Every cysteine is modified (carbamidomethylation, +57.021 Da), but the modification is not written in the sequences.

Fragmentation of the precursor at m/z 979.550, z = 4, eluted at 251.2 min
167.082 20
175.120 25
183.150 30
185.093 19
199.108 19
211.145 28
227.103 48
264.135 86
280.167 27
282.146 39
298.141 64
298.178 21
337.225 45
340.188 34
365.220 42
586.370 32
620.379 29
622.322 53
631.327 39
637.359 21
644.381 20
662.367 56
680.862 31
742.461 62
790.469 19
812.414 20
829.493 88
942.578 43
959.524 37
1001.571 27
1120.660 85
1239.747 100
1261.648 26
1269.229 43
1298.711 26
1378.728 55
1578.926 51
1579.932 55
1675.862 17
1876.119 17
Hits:
#1 APLPSASTSPAPTTVPEAPGPLPSLPLEPSLLSGVVQALR 90%
Formula: C177H292N44O55 | Monoisotopic mass: 3914.1405 Da | Protein match: Low-density lipoprotein receptor-related protein 10 (LRP10, Q7Z4F1) | Protein positions: 620-659 | Protein's organism: Homo sapiens | Precursor neutral mass: 3914.171 Da | Order taken from the database: A1-S9, P10-V15, P16-A18, P19-L25, P26-E28, P29-L31, G34-V35, V36-L39
Marked peaks:
175.120,y1 +R
586.370,y5
742.461,y7 +GV
829.493,y8 +S
942.578,y9 +L
1239.747,y12 +PSL
620.379,y12^2
1578.926,y15 +PLE
1120.660,y22^2
1269.229,y25^2 +PEA
812.414,b9
1378.728,b15
1675.862,b18 +PEA
1261.648,b14-H2O
167.082,PS-H2O internal
183.150,PL-CO internal
185.093,PS internal
199.108,PT internal
211.145,PL internal
227.103,PE internal
280.167,LPS-H2O internal
298.141,PEA internal
298.178,LPS internal
340.188,PLE internal
365.220,PGPL internal
637.359,PSLPLE internal
1579.932,y15 M+1

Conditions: The sample derives from Homo sapiens. Conditions of this sample: material: cell line; strain: A2780. Cleavage enzyme: trypsin. These are HCD spectra.